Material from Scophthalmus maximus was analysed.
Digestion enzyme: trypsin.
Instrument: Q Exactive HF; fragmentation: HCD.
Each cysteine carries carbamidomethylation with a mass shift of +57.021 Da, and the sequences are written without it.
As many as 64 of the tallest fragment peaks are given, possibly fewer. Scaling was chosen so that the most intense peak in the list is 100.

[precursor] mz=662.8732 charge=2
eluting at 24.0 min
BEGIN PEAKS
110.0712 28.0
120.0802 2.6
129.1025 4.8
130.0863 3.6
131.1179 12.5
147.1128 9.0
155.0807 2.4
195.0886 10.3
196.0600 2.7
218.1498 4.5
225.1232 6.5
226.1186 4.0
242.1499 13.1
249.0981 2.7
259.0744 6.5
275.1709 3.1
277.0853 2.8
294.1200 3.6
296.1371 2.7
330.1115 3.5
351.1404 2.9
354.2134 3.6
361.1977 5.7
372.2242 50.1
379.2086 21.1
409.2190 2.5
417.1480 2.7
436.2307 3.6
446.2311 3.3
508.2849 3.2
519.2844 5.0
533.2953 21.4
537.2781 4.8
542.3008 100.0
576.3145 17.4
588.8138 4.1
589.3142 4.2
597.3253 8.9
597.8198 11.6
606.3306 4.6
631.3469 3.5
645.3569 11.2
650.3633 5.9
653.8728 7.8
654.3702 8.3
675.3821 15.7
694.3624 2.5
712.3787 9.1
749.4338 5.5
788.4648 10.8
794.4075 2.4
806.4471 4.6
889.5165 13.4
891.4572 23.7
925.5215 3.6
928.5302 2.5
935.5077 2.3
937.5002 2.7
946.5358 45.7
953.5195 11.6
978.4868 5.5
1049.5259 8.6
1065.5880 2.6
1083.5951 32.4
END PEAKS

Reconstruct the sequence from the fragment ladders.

The precursor, m/z 662.8732 with charge state 2+, has neutral mass 1323.732 Da.

Reading the y ions from the C-terminus, with water plus a proton (19.018) as the start:
y1 147.1128: +128.0950 = K
y2 218.1498: +71.0370 = A
y3 275.1709: +57.0211 = G
y4 372.2242: +97.0533 = P
y6 576.3145: +204.0903 = a gap that may be F + G (this step gives no order)
y7 675.3821: +99.0676 = V
y8 788.4648: +113.0827 = L/I
y9 889.5165: +101.0517 = T
y10 946.5358: +57.0193 = G
y11 1083.5951: +137.0593 = H
Going from the last y ion to the whole peptide (MH+): 241.14 = a gap that may be L/I + Q (this step gives no order)

The b ladder begins at 1.007 (a proton) and is read from the N-terminus:
b2 242.1499: +241.1426 = a gap that may be L/I + Q (this step gives no order)
b3 379.2086: +137.0587 = H
b4 436.2307: +57.0221 = G
b5 537.2781: +101.0474 = T
b6 650.3633: +113.0852 = L/I
b7 749.4338: +99.0705 = V
b8 806.4471: +57.0133 = G
b9 953.5195: +147.0724 = F

Putting the steps together: [241.1426 Da]HGTLVGFPGAK. This is not a full sequence. L stands for leucine or isoleucine, which have the same mass.

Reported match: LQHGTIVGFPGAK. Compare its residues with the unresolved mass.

241.1426 = LQ (calculated 241.143)
The whole peptide comes to 1323.730 Da, against 1323.732 measured.

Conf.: 99%
Assignments: 110.0712 = Imm-H | 120.0802 = Imm-F | 129.1025 = y(1)-H2O | 130.0863 = y(1)-NH3 | 147.1128 = y(1) | 155.0807 = int(PG) | 195.0886 = int(HG) | 218.1498 = y(2) | 225.1232 = b(2)-NH3 | 226.1186 = int(PGA) | 242.1499 = b(2) | 275.1709 = y(3) | 296.1371 = int(HGT) | 354.2134 = y(4)-H2O | 361.1977 = b(3)-H2O | 372.2242 = y(4) | 379.2086 = b(3) | 409.2190 = int(HGTI) | 436.2307 = b(4) | 533.2953 = y(11)-H2O++ | 537.2781 = b(5) | 542.3008 = y(11)++ | 576.3145 = y(6) | 597.3253 = y(12)-H2O++ | 597.8198 = y(12)-NH3++ | 606.3306 = y(12)++ | 650.3633 = b(6) | 653.8728 = prec-H2O++ | 654.3702 = prec-H2O++ iso1 | 675.3821 = y(7) | 749.4338 = b(7) | 788.4648 = y(8) | 806.4471 = b(8) | 889.5165 = y(9) | 925.5215 = a(9) | 928.5302 = y(10)-H2O | 935.5077 = b(9)-H2O | 946.5358 = y(10) | 953.5195 = b(9) | 1065.5880 = y(11)-H2O | 1083.5951 = y(11)